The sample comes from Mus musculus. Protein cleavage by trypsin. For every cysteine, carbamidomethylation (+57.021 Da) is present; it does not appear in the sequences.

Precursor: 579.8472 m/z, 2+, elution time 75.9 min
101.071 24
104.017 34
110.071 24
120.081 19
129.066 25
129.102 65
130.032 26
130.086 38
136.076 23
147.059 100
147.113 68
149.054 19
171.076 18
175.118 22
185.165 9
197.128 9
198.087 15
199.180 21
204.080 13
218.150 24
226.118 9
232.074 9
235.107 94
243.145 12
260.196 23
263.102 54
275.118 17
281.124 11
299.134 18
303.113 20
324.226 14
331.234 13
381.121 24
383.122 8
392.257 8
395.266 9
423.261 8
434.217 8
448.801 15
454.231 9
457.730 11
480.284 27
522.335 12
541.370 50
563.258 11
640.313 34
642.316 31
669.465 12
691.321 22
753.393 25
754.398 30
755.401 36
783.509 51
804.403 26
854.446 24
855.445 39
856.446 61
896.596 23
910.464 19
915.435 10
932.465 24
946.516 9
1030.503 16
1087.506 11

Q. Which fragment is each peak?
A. 147.113: y1, 218.150: y2, 331.234: y3, 541.370: y5, 669.465: y6, 783.509: y7, 392.257: y7²⁺, 896.596: y8, 448.801: y8²⁺, 522.335: y9²⁺, 263.102: b2, 129.102: y1-H2O, 130.086: y1-NH3, 235.107: a2, 324.226: internal PIL, 395.266: internal PILA, 120.081: immonium F

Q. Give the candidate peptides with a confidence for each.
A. DFINKPILAK
Chance of being right: 0.99
Other possibilities: none close
Probably co-isolated: LLQLQEQMR [z=2] - 175.118: y1, 434.217: y3, 563.258: y4, 691.321: y5, 804.403: y6, 932.465: y7